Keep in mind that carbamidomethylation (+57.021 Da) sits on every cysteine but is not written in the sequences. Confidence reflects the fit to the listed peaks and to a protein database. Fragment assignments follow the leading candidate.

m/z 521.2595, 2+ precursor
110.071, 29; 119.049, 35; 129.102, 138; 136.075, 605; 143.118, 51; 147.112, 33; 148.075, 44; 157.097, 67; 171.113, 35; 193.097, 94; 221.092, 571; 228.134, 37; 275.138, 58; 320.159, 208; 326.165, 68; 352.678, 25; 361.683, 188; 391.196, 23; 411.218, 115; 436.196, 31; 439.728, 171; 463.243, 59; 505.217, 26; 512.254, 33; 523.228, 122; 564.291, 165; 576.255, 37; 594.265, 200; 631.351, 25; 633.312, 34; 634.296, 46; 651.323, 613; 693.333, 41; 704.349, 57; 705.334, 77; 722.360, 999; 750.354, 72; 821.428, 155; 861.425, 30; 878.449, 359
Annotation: {"722.360": "y6", "651.323": "y5", "136.075": "Imm-Y", "221.092": "b2", "878.449": "y8", "320.159": "b3", "361.683": "y6++", "439.728": "y8++", "564.291": "y4", "821.428": "y7", "129.102": "y1-H2O", "411.218": "y7++", "193.097": "a2", "705.334": "y6-NH3", "326.165": "y5++", "157.097": "int(GV)", "463.243": "y3", "704.349": "y6-H2O", "143.118": "int(VA-CO)", "634.296": "y5-NH3", "228.134": "int(GVA)", "171.113": "int(VA)", "633.312": "y5-H2O", "512.254": "p-H2O++", "147.112": "y1", "861.425": "y8-NH3", "505.217": "int(STCR)", "352.678": "y6-H2O++", "391.196": "b4"}
Sequence: YGVASTCRK (high, 99%)
Modified residues: only the fixed ones | Calculated monoisotopic mass: 1040.5073 Da | Explained intensity: 88% | Protein match: Major centromere autoantigen B (CENPB, P07199) | Measured neutral mass: 1040.504 Da | Order not shown by the fragments: C7-R8

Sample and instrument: Source species: Homo sapiens. Experimental condition: strain: HEK293; material: cells; extract: total proteome; method: SILAC labelling; fraction: 03. Proteins were digested with trypsin. Fragmentation = HCD.